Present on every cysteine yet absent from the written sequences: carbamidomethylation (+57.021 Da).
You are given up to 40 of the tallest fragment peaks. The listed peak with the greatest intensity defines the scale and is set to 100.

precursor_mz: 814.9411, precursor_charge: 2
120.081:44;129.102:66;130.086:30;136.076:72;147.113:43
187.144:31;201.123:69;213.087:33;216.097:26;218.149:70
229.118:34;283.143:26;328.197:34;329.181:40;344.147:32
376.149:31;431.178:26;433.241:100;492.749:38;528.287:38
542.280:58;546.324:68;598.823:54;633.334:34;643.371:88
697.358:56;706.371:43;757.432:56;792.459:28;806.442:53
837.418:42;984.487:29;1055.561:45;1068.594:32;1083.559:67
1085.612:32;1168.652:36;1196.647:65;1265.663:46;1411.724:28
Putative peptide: DLDSLHRFVLSQAK [98%]
Modified residues: none
Precursor error: -0.3 ppm
Matched intensity: 85%
Bonds covered: 11 of 13
Organism: Homo sapiens
Observed mass: 1627.868 Da
Residues the ladder does not order: H6-R7, S11-Q12
Explained peaks: 120.08 immonium F; 129.10 y1-H2O; 130.09 y1-NH3; 147.11 y1; 201.12 a2; 216.10 int SQ; 218.15 y2; 229.12 b2; 328.20 y3-H2O; 329.18 y3-NH3; 344.15 b3; 431.18 b4; 433.24 y4; 492.75 b8²⁺; 542.28 b9²⁺; 546.32 y5; 598.82 b10²⁺; 633.33 b11-H2O²⁺; 643.37 y11²⁺; 697.36 b12-H2O²⁺; 706.37 b12²⁺; 757.43 y13²⁺; 792.46 y7; 837.42 b7; 984.49 b8; 1055.56 a9; 1068.59 y9-NH3; 1083.56 b9; 1085.61 y9; 1168.65 a10; 1196.65 b10; 1265.66 b11-H2O; 1411.72 b12

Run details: Derived from Homo sapiens. Enzymatic digestion was performed using trypsin. Peptides were fragmented with HCD.